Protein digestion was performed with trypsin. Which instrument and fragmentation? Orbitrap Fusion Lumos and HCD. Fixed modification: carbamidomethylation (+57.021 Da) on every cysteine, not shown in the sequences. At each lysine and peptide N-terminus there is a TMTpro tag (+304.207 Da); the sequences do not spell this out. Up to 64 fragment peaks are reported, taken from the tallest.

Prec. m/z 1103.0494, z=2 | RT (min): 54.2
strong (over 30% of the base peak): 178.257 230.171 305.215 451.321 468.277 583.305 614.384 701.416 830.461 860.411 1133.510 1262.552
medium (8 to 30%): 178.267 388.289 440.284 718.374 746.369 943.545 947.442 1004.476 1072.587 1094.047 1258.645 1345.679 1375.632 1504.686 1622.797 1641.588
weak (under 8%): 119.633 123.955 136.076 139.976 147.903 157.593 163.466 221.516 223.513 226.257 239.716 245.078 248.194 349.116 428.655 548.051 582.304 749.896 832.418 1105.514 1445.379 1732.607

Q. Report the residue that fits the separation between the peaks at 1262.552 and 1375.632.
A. Gap of 113.080 observed, consistent with residue mass 113.084 for leucine or isoleucine (L/I).

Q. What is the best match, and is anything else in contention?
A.
* YDYNSGEELESYK [firm, 99%]

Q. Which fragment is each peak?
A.
b2 583.305
y1 451.321
y3 701.416
whole tag 305.215
b1 468.277
y2 614.384
b8 1262.552
y4 830.461
b4 860.411
b7 1133.510
a1 440.284
y5 943.545
b5 947.442
b3 746.369
b9 1375.632
a3 718.374
y9 1345.679
y8 1258.645
b6 1004.476
y6 1072.587
y11 1622.797
precursor-H2O++ 1094.047
b10 1504.686
a4 832.418
a7 1105.514
imm Y 136.076

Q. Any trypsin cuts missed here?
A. None were missed.

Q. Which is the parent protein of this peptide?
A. Serine-threonine kinase receptor-associated protein (Strap, Q9Z1Z2), residues 250 to 262.